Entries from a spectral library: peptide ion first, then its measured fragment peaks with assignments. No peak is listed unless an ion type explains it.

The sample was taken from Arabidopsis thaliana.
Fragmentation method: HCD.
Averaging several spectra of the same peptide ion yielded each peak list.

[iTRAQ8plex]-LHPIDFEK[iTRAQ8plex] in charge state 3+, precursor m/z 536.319
  110.071	100 imm. H
  418.293	58 b1
  451.314	18 y1
  326.170	14 internal PID
  555.352	14 b2
  527.359	13 a2
  305.210	12 whole tag
  278.180	10 b2++
  390.302	8 a1
  842.448	5 y4
  727.428	4 y3
Confidence: firm